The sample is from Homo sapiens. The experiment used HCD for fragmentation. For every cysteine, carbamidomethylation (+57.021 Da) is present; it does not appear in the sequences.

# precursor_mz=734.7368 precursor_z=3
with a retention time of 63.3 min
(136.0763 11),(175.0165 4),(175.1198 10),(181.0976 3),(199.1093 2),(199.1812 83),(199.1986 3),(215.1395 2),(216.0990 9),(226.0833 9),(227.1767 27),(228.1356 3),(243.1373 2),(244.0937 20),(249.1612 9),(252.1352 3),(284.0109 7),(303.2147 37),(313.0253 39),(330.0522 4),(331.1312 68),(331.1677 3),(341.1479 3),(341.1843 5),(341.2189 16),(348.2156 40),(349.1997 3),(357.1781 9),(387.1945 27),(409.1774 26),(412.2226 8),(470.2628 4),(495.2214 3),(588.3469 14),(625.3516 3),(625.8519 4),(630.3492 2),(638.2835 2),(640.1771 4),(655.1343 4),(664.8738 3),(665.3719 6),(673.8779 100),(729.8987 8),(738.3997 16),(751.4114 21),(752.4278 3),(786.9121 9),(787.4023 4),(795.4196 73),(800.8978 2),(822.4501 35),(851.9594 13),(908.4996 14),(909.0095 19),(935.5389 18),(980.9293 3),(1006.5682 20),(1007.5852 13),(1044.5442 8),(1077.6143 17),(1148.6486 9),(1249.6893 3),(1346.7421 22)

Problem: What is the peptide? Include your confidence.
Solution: VMRIINEPTAAAIAYGLDKR [very likely]

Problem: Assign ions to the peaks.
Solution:
- Y immonium, 136.08
- y1, 175.12
- int PT-H2O, 181.10
- int PT, 199.11
- int II-CO, 199.18
- int NE-CO, 216.10
- int NE-H2O, 226.08
- int II, 227.18
- int IN, 228.14
- int NE, 244.09
- y2, 303.21
- int NEP, 341.15
- int PTAA, 341.18
- int IIN, 341.22
- int INE, 357.18
- int PTAAA, 412.22
- int IINE, 470.26
- y5, 588.35
- y12++, 625.35
- y12++ M+1, 625.85
- y13-H2O++, 664.87
- y13-NH3++, 665.37
- y13++, 673.88
- y14++, 738.40
- y6, 751.41
- y15-NH3++, 786.91
- y15++, 795.42
- y7, 822.45
- y16++, 851.96
- y17++, 908.50
- y17++ M+1, 909.01
- y8, 935.54
- y9, 1006.57
- y10, 1077.61
- y11, 1148.65
- y12, 1249.69
- y13, 1346.74

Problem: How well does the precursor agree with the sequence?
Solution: The theoretical value, m/z 734.7403, yields a relative error of -4.8 ppm.

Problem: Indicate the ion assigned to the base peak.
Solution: mz=673.8779; ion=y13++; description=the last 13 residues (PTAAAIAYGLDKR), charge 2+

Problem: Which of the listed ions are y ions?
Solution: y1, y2, y5, y6, y7, y8, y9, y10, y11, y12, y13, y14, y15, y16 and y17.

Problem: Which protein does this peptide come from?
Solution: Endoplasmic reticulum chaperone BiP (HSPA5, P11021), residues 195 to 214.